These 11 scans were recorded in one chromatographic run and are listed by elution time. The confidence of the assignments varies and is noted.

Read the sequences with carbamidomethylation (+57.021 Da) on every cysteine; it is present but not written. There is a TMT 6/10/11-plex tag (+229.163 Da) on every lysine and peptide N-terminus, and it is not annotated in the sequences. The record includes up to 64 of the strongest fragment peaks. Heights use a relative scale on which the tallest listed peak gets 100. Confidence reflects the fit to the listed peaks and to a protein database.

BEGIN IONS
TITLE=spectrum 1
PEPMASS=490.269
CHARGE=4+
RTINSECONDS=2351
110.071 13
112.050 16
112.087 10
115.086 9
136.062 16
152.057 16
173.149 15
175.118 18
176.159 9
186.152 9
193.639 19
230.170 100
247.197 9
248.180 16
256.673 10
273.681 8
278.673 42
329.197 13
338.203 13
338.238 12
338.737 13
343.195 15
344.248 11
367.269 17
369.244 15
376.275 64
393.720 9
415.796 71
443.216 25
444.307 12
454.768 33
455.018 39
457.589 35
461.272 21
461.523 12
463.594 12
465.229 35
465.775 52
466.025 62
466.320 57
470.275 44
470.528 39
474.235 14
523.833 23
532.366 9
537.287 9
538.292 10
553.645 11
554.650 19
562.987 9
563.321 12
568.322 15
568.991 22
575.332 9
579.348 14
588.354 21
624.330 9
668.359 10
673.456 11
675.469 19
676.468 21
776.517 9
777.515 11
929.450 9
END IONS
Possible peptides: {"RTS[+79.9663]EEDTPKK": "85%", "RT[+79.9663]SEEDTPKK": "15%"}
From protein: Inhibitor of growth protein 5 (ING5, Q8WYH8)
Neutral mass: 1957.047 Da
Peak labels (first sequence): 376.275: y1 | 367.269: y2²⁺ | 415.796: y3²⁺ | 466.320: y4²⁺ | 523.833: y5²⁺ | 588.354: y6²⁺ | 193.639: b1²⁺ | 579.348: y6-H2O²⁺ | 278.673: b3-H3PO4²⁺ | 343.195: b4-H3PO4²⁺ | 929.450: b6-H3PO4 | 465.229: b6-H3PO4²⁺ | 465.775: precursor-H3PO4⁴⁺ | 112.087: Imm-R-NH3 | 230.170: tag ion | 466.025: precursor-H3PO4⁴⁺ 13C

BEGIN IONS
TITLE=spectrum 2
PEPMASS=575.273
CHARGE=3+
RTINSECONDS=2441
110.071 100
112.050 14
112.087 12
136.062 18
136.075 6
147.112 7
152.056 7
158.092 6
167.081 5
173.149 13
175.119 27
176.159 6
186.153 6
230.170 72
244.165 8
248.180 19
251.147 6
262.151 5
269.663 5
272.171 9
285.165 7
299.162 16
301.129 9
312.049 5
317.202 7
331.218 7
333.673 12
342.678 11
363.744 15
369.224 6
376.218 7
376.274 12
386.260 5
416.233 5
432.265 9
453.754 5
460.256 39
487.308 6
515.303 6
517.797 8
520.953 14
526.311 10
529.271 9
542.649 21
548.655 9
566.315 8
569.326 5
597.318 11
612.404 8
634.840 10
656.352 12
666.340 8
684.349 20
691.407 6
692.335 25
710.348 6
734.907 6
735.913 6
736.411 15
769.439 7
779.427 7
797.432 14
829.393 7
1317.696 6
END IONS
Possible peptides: {"TEHSLHYS[+79.9663]PTSR": "55%", "TEHSLHYSPT[+79.9663]SR": "35%"}
From protein: Breast cancer type 2 susceptibility protein (BRCA2, P51587)
Neutral mass: 1722.797 Da
Peak labels (first sequence): 175.119: y1 | 262.151: y2 | 331.218: b1 | 460.256: b2 | 597.318: b3 | 299.162: b3²⁺ | 684.349: b4 | 342.678: b4²⁺ | 797.432: b5 | 158.092: y1-NH3 | 529.271: y5-H3PO4 | 692.335: y6-H3PO4 | 829.393: y7-H3PO4 | 666.340: b4-H2O | 333.673: b4-H2O²⁺ | 779.427: b5-H2O | 432.265: a2 | 569.326: a3 | 656.352: a4 | 769.439: a5 | 251.147: internal LH | 301.129: internal HY | 110.071: Imm-H | 112.087: Imm-R-NH3 | 136.075: Imm-Y | 230.170: tag ion

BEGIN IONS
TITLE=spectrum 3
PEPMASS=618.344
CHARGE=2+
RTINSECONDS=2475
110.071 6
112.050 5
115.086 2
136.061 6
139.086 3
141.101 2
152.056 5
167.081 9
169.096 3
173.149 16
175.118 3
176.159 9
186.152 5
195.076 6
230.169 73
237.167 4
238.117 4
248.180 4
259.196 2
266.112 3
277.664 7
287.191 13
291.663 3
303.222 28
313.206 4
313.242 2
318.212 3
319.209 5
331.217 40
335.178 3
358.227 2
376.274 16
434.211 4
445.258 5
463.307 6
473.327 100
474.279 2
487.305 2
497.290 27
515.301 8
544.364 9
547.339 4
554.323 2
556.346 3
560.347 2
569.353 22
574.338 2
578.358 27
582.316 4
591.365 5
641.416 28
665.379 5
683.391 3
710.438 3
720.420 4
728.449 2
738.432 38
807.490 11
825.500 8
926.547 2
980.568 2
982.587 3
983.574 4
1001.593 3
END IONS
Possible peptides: {"T[+79.9663]PSPAPK": "60%", "TPS[+79.9663]PAPK": "35%"}
Neutral mass: 1234.673 Da
Peak labels (first sequence): 376.274: y1 | 473.327: y2 | 544.364: y3 | 641.416: y4 | 728.449: y5 | 825.500: y6 | 710.438: y5-H2O | 807.490: y6-H2O | 497.290: b3-H3PO4 | 665.379: b5-H3PO4 | 569.353: precursor-H3PO4²⁺ | 230.169: tag ion

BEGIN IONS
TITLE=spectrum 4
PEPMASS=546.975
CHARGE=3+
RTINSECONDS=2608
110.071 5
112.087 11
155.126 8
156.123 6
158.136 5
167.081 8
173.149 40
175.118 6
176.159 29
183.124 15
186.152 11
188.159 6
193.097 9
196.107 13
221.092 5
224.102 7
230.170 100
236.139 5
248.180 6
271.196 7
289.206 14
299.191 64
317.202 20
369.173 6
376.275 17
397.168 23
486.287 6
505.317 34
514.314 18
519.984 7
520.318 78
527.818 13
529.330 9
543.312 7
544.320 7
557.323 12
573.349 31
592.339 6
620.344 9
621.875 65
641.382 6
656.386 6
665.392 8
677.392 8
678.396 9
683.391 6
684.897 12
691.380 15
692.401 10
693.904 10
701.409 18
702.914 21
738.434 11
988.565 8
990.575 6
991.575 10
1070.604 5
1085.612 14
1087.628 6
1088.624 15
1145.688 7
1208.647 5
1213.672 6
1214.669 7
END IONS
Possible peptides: {"S[+79.9663]PPKADEK": "99%"}
From protein: Peptidyl-prolyl cis-trans isomerase G (PPIG, Q13427)
Neutral mass: 1637.903 Da
Peak labels: 376.275: y1 | 505.317: y2 | 620.344: y3 | 691.380: y4 | 1145.688: y6 | 573.349: y6²⁺ | 621.875: y7²⁺ | 397.168: b1 | 369.173: a1 | 514.314: precursor-H3PO4³⁺ | 641.382: internal PKAD | 738.434: internal PPKAD | 230.170: tag ion

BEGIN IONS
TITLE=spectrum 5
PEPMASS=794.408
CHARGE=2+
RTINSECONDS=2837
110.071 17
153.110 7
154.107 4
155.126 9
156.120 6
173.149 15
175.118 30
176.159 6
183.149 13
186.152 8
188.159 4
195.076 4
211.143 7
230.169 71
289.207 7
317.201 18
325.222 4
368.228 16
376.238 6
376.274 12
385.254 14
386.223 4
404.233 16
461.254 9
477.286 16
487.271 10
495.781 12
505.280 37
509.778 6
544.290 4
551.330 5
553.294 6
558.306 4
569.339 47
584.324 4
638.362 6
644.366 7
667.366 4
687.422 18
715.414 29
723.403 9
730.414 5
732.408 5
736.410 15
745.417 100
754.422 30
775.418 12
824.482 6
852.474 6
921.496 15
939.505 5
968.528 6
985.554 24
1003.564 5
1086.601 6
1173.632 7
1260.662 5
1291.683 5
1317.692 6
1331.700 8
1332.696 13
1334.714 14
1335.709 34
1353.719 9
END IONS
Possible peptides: {"SSTPLHS[+79.9663]PSPIR": "95%"}
From protein: BAG family molecular chaperone regulator 3 (BAG3, O95817)
Neutral mass: 1586.801 Da
Peak labels: 175.118: y1 | 385.254: y3 | 569.339: y5 | 317.201: b1 | 404.233: b2 | 505.280: b3 | 715.414: b5 | 852.474: b6 | 368.228: y3-NH3 | 551.330: y5-H2O | 638.362: y6-H3PO4 | 775.418: y7-H3PO4 | 985.554: y9-H3PO4 | 1086.601: y10-H3PO4 | 1173.632: y11-H3PO4 | 386.223: b2-H2O | 487.271: b3-H2O | 584.324: b4-H2O | 921.496: b7-H3PO4 | 461.254: b7-H3PO4²⁺ | 509.778: b8-H3PO4²⁺ | 553.294: b9-H3PO4²⁺ | 289.207: a1 | 376.238: a2 | 477.286: a3 | 687.422: a5 | 824.482: a6 | 745.417: precursor-H3PO4²⁺ | 183.149: internal PL-CO | 211.143: internal PL | 110.071: Imm-H | 230.169: tag ion

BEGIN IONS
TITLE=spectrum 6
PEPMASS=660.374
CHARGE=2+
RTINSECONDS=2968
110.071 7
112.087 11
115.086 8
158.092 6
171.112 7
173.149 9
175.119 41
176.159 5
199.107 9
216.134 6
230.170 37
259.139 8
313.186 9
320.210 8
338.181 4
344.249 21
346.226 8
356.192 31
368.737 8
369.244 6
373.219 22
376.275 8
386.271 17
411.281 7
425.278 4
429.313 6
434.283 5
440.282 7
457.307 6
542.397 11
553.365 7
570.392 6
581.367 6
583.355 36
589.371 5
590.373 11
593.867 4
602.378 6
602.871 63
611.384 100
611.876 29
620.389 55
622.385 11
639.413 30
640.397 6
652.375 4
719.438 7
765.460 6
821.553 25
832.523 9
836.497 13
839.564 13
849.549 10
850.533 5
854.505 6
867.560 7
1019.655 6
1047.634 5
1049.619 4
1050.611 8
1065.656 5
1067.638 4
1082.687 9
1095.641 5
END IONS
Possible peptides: {"RALS[+79.9663]PLPTR": "99%"}
From protein: Pleckstrin homology-like domain family B member 1 (PHLDB1, Q86UU1)
Neutral mass: 1318.733 Da
Peak labels: 175.119: y1 | 373.219: y3 | 583.355: y5 | 386.271: b1 | 457.307: b2 | 570.392: b3 | 158.092: y1-NH3 | 259.139: y2-NH3 | 356.192: y3-NH3 | 652.375: y6-H3PO4 | 765.460: y7-H3PO4 | 836.497: y8-H3PO4 | 440.282: b2-NH3 | 553.365: b3-NH3 | 639.413: b4-H3PO4 | 320.210: b4-H3PO4²⁺ | 368.737: b5-H3PO4²⁺ | 849.549: b6-H3PO4 | 425.278: b6-H3PO4²⁺ | 429.313: a2 | 542.397: a3 | 611.384: precursor-H3PO4²⁺ | 171.112: internal PT-CO | 199.107: internal PT | 112.087: Imm-R-NH3 | 230.170: tag ion

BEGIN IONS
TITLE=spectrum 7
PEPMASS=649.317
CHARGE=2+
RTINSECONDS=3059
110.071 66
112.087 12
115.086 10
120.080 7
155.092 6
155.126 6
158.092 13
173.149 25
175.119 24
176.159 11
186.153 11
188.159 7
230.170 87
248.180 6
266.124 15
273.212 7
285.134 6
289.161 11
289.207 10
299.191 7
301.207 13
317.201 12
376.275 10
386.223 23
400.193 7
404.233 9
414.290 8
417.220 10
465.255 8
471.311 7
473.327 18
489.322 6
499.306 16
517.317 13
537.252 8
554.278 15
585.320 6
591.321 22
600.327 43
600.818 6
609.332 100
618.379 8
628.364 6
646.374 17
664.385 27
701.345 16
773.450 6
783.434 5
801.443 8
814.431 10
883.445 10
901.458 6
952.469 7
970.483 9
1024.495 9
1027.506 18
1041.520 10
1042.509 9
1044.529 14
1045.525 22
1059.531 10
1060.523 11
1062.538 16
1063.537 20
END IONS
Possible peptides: {"SS[+79.9663]LFHQGGR": "75%", "S[+79.9663]SLFHQGGR": "25%"}
From protein: Nucleoporin Nup43 (NUP43, Q8NFH3)
Neutral mass: 1296.619 Da
Peak labels (first sequence): 175.119: y1 | 289.161: y3 | 417.220: y4 | 554.278: y5 | 701.345: y6 | 814.431: y7 | 317.201: b1 | 158.092: y1-NH3 | 400.193: y4-NH3 | 537.252: y5-NH3 | 883.445: y8-H3PO4 | 386.223: b2-H3PO4 | 499.306: b3-H3PO4 | 646.374: b4-H3PO4 | 783.434: b5-H3PO4 | 289.207: a1 | 600.327: precursor-H3PO4²⁺ | 110.071: Imm-H | 112.087: Imm-R-NH3 | 120.080: Imm-F | 230.170: tag ion

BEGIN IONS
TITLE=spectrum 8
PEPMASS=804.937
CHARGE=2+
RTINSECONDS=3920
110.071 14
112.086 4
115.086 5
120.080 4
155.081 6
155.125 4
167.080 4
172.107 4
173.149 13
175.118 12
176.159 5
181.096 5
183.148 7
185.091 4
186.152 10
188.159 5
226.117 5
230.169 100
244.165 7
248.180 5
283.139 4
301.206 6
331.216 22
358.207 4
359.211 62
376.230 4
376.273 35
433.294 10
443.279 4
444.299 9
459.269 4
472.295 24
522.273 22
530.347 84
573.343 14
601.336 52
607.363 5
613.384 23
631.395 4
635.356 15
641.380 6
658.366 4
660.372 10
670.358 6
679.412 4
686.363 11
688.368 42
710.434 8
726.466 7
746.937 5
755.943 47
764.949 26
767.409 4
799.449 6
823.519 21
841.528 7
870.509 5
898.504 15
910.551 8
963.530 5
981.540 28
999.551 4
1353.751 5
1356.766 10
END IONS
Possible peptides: {"ELESPLT[+79.9663]PGK": "99%"}
From protein: Zinc finger protein 609 (ZNF609, O15014)
Neutral mass: 1607.859 Da
Peak labels: 376.273: y1 | 433.294: y2 | 530.347: y3 | 359.211: b1 | 472.295: b2 | 601.336: b3 | 688.368: b4 | 898.504: b6 | 613.384: y4-H3PO4 | 726.466: y5-H3PO4 | 823.519: y6-H3PO4 | 910.551: y7-H3PO4 | 670.358: b4-H2O | 767.409: b5-H2O | 981.540: b7-H3PO4 | 331.216: a1 | 444.299: a2 | 573.343: a3 | 660.372: a4 | 870.509: a6 | 755.943: precursor-H3PO4²⁺ | 155.081: internal PG | 167.080: internal SP-H2O | 185.091: internal SP | 230.169: tag ion

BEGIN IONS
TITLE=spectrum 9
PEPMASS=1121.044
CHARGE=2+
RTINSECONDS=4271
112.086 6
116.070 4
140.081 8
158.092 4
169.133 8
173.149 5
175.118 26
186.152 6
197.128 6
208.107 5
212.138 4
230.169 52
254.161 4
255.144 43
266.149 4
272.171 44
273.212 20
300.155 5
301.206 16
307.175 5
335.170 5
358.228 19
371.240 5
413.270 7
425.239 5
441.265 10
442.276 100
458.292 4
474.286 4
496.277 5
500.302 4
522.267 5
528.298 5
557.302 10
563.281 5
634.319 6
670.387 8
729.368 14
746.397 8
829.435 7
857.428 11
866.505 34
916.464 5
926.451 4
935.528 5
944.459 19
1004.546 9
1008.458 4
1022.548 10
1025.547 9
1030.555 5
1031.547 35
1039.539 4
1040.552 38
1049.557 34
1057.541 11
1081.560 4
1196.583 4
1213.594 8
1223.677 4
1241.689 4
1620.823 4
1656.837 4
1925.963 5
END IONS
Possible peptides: {"AGM[+15.9949]SSNQSISS[+79.9663]PVLDAVPR": "85%", "AGM[+15.9949]SSNQSIS[+79.9663]SPVLDAVPR": "5%"}
From protein: Serine/arginine repetitive matrix protein 2 (SRRM2, Q9UQ35)
Neutral mass: 2240.073 Da
Peak labels (first sequence): 175.118: y1 | 272.171: y2 | 371.240: y3 | 442.276: y4 | 557.302: y5 | 670.387: y6 | 866.505: y8 | 301.206: b1 | 358.228: b2 | 1008.458: b8 | 158.092: y1-NH3 | 254.161: y2-H2O | 255.144: y2-NH3 | 935.528: y9-H3PO4 | 441.265: b3-CH4SO | 528.298: b4-CH4SO | 729.368: b6-CH4SO | 857.428: b7-CH4SO | 944.459: b8-CH4SO | 1057.541: b9-CH4SO | 273.212: a1 | 169.133: internal PV-CO | 197.128: internal PV | 300.155: internal LDA | 425.239: internal PVLD | 496.277: internal PVLDA | 112.086: Imm-R-NH3 | 230.169: tag ion

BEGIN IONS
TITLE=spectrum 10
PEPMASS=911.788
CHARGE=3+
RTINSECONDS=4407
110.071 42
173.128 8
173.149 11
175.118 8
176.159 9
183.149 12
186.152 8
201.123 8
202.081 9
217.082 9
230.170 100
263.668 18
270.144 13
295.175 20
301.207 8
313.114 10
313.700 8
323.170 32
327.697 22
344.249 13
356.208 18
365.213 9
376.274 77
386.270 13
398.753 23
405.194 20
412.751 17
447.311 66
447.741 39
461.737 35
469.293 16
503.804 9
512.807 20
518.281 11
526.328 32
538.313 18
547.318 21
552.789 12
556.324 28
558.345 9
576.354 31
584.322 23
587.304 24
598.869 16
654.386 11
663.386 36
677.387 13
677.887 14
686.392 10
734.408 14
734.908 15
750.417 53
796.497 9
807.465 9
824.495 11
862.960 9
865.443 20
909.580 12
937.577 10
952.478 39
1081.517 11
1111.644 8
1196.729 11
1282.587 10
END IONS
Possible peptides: {"RAS[+79.9663]QGLLSSIENSESDSSEAK": "90%"}
From protein: Telomere-associated protein RIF1 (RIF1, Q5UIP0)
Neutral mass: 2732.342 Da
Peak labels: 376.274: y1 | 447.311: y2 | 576.354: y3 | 663.386: y4 | 750.417: y5 | 865.443: y6 | 952.478: y7 | 1081.517: y8 | 1282.587: y10 | 386.270: b1 | 405.194: b5²⁺ | 461.737: b6²⁺ | 518.281: b7²⁺ | 558.345: y3-H2O | 526.328: b3-H3PO4 | 263.668: b3-H3PO4²⁺ | 654.386: b4-H3PO4 | 327.697: b4-H3PO4²⁺ | 356.208: b5-H3PO4²⁺ | 824.495: b6-H3PO4 | 412.751: b6-H3PO4²⁺ | 937.577: b7-H3PO4 | 469.293: b7-H3PO4²⁺ | 512.807: b8-H3PO4²⁺ | 552.789: b8-H2O²⁺ | 1111.644: b9-H3PO4 | 556.324: b9-H3PO4²⁺ | 677.387: b11-H3PO4²⁺ | 734.408: b12-H3PO4²⁺ | 173.128: internal LS-CO | 201.123: internal LS | 202.081: internal NS | 217.082: internal SE | 230.170: tag ion | 677.887: b11-H3PO4²⁺ 13C | 734.908: b12-H3PO4²⁺ 13C

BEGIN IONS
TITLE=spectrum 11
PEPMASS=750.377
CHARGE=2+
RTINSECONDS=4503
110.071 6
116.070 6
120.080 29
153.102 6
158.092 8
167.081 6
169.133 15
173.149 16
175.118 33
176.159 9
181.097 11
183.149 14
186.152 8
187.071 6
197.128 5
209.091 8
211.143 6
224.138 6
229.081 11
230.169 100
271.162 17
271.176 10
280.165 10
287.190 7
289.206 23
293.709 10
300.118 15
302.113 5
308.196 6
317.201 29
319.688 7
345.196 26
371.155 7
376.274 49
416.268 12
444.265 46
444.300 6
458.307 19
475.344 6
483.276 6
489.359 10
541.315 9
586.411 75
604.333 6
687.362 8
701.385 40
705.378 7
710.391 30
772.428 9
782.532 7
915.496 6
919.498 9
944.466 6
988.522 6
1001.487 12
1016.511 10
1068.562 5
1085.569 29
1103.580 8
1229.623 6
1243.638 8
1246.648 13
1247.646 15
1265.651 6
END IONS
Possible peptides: {"SPS[+79.9663]FGAGEGLLR": "95%"}
From protein: Rho guanine nucleotide exchange factor 17 (ARHGEF17, Q96PE2)
Neutral mass: 1498.739 Da
Peak labels: 175.118: y1 | 458.307: y4 | 772.428: y8 | 919.498: y9 | 317.201: b1 | 158.092: y1-NH3 | 271.176: y2-NH3 | 988.522: y10-H3PO4 | 1085.569: y11-H3PO4 | 483.276: b3-H3PO4 | 687.362: b5-H3PO4 | 944.466: b8-H3PO4 | 1001.487: b9-H3PO4 | 289.206: a1 | 701.385: precursor-H3PO4²⁺ | 120.080: Imm-F | 230.169: tag ion

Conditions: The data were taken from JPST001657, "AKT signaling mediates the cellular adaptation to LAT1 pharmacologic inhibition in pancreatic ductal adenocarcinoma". Taxonomy: Homo sapiens. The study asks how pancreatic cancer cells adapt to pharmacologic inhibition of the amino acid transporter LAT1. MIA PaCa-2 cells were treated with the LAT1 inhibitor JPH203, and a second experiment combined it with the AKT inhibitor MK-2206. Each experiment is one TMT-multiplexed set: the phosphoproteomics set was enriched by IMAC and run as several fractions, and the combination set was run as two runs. For digestion, trypsin was used. Acquisition instrument: Q Exactive.